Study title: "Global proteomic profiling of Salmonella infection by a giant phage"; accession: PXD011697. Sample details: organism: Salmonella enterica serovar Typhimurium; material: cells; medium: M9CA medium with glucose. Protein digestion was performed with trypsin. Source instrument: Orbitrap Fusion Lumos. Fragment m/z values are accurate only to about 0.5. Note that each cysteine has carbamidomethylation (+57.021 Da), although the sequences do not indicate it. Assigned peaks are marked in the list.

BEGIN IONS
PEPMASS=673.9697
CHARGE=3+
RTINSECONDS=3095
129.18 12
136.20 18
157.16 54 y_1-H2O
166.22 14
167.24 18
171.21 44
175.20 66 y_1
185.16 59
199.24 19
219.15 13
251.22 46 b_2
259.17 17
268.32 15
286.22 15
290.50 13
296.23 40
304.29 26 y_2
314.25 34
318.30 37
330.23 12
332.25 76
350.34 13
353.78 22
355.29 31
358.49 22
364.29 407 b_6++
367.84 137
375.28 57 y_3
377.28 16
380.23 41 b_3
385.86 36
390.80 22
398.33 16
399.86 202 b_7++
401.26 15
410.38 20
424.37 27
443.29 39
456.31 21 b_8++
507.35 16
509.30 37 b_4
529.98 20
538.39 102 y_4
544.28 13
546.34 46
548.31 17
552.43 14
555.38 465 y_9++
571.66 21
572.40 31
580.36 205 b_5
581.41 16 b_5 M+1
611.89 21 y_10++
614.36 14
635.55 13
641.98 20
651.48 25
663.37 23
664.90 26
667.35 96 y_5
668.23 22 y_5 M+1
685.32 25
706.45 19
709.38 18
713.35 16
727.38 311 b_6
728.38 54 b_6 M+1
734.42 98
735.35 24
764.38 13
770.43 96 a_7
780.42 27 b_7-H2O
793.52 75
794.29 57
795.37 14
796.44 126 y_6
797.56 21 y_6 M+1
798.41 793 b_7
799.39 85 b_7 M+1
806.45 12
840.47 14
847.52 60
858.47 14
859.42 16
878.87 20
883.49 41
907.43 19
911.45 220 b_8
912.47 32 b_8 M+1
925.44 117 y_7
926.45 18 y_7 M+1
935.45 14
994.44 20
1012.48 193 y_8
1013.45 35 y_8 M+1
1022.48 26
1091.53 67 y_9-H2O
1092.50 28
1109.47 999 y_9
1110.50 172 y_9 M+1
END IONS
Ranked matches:
- LHEEAM[Oxidation]ALPSEEEYAER 95%
Modified residues: oxidation on M6
Elemental formula: C85H130N22O33S
Theoretical neutral mass: 2018.8891 Da
Matched intensity: 74%
Backbone bonds with an ion: 15 of 16
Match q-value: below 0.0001